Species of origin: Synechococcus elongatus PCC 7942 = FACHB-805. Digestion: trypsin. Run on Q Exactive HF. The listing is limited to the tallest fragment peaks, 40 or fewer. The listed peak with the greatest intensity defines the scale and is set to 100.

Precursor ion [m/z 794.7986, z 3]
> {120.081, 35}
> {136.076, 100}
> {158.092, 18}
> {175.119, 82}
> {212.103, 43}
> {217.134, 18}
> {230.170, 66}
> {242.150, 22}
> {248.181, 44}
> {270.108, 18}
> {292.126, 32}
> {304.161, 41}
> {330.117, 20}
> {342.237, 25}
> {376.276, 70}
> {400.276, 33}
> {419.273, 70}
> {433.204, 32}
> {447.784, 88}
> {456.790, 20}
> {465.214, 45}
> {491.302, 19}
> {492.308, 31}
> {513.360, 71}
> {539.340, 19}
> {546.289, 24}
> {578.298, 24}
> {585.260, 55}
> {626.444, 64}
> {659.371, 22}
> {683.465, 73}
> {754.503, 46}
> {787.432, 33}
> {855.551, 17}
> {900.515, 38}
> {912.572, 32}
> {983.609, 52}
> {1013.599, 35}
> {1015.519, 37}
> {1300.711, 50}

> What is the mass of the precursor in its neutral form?
By the relation M = (m/z − 1.00728) × 3, M is 2381.374 Da.

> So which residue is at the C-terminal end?
R, that is, arginine.

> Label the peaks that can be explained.
175.119	y1 +R
304.161	y2 +E
433.204	y3 +E
546.289	y4 +L
659.371	y5 +I
787.432	y6 +Q
900.515	y7 +L
1013.599	y8 +L
1300.711	y11 +GTE
400.276	b2 +(tmt)-VA
513.360	b3 +I
626.444	b4 +L
683.465	b5 +G
754.503	b6 +A
855.551	b7 +T
912.572	b8 +G
983.609	b9 +A
158.092	y1-17
242.150	internal LQ
230.170	intact tag

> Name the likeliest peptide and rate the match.
(tmt)-VAILGATGAVGTELLQILEER
Est. probability: 99%

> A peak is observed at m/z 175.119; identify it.
The peak at m/z 175.119 is the ion y1, which here means the last residue (R), charge 1+.

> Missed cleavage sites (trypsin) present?
There are none.